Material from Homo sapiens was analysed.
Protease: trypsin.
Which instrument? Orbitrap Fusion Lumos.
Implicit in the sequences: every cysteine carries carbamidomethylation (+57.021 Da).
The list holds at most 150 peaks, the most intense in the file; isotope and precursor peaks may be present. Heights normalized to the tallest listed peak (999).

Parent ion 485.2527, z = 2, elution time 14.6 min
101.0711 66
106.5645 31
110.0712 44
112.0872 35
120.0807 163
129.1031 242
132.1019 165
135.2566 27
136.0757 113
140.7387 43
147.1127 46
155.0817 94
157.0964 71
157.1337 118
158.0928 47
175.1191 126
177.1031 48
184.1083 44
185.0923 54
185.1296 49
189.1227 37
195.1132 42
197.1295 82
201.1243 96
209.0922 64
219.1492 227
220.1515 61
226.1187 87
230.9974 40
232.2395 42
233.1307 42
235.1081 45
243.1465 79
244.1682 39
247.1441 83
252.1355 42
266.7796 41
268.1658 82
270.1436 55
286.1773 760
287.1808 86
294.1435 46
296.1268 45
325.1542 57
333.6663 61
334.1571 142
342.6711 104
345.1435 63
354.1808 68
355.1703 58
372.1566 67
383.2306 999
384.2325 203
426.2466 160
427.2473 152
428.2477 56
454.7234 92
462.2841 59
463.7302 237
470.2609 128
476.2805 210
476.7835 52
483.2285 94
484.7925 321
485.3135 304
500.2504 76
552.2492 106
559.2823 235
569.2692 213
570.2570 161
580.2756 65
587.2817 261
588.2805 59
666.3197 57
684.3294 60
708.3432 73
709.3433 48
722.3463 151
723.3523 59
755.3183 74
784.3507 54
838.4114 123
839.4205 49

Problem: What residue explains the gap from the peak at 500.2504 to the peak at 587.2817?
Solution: A residue mass of 87.0320, that of serine (S), matches the observed gap of 87.0313.

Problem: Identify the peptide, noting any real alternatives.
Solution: NKEQSPPGL, almost certain, 99%

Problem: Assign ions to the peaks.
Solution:
y1: 132.1019
y2: 189.1227
y3: 286.1773
y4: 383.2306
y5: 470.2609
b2: 243.1465
b4: 500.2504
b5: 587.2817
b5(2+): 294.1435
b6: 684.3294
b6(2+): 342.6711
b8: 838.4114
y3-H2O: 268.1658
b2-NH3: 226.1187
b3-H2O: 354.1808
b4-NH3: 483.2285
b5-H2O: 569.2692
b5-NH3: 570.2570
b6-H2O: 666.3197
b6-H2O(2+): 333.6663
b6-NH3(2+): 334.1571
a5: 559.2823
internal PG: 155.0817
internal SP-CO: 157.0964
internal SP: 185.0923
internal PP: 195.1132
internal PPG: 252.1355
internal EQS: 345.1435
Imm-Q: 101.0711
y3 isotope: 287.1808
y4 isotope: 384.2325
b5 isotope: 588.2805
b8 isotope: 839.4205

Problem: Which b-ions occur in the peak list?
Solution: b2, b4, b5, b6 and b8.

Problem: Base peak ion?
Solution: The annotation at m/z 383.2306 is y4, which stands for the last 4 residues (PPGL), charge 1+.

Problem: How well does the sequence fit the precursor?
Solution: The error is -1.9 ppm, given a calculated m/z of 485.2536.